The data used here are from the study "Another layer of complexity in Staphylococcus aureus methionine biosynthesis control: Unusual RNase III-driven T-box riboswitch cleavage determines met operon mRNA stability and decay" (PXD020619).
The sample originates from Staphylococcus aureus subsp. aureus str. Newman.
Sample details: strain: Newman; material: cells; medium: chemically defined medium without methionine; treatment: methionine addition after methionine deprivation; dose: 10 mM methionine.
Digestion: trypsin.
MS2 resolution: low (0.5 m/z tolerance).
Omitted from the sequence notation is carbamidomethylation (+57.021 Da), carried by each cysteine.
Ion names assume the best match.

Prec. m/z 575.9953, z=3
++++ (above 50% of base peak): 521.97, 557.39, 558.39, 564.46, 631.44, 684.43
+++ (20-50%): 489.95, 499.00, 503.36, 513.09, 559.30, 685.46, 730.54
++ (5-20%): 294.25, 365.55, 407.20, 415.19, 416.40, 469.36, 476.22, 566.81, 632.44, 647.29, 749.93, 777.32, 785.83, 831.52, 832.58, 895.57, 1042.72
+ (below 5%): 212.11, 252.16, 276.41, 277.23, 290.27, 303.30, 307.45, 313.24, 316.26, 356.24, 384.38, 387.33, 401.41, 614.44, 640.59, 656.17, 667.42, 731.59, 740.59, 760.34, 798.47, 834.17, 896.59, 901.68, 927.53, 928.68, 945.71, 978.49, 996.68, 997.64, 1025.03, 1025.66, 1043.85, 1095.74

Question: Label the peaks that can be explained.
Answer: y2 at 303.30, b3 at 356.24, y3 at 416.40, b4 at 469.36, b9-H2O(2+) at 489.95, b9(2+) at 499.00, y4 at 503.36, y9-H2O(2+) at 513.09, y9(2+) at 521.97, y5-NH3 at 614.44, y5 at 631.44, y5 M+1 at 632.44, b6-NH3 at 667.42, b6 at 684.43, b6 M+1 at 685.46, y6 at 730.54, y6 M+1 at 731.59, y7 at 831.52, y7 M+1 at 832.58, b8 at 895.57, b8 M+1 at 896.59, y8 at 945.71, b9 at 996.68, b9 M+1 at 997.64, y9-NH3 at 1025.66, y9 at 1042.72, y9 M+1 at 1043.85, b10 at 1095.74

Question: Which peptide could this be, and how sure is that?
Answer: RQAITNPNTVQSIKR, probability 0.99